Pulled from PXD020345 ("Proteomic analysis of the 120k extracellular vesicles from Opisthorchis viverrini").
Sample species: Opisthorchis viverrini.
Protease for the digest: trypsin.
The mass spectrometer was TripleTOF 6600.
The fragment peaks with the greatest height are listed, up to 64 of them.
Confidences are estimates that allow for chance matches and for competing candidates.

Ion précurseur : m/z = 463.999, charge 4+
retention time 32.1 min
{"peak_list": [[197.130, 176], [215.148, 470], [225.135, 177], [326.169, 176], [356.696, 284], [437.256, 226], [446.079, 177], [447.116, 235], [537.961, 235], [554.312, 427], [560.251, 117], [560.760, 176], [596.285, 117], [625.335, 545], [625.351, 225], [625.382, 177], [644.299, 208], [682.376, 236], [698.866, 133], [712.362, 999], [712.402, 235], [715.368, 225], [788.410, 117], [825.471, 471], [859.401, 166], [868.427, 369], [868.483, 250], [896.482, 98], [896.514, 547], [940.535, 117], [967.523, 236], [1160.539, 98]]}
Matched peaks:
326.169 b3-H2O
356.696 y6(2+)
554.312 y4
625.335 y5
682.376 b6-H2O
698.866 y13(2+)
712.362 y6
825.471 y7
868.427 b8-H2O
896.482 y8
967.523 y9
Proposed sequence: ELTLKDADAALSAELHR (prob. 0.90)
Calculated monoisotopic mass: 1851.9690 Da
Matched intensity: 47%
Bond coverage: 7 of 16
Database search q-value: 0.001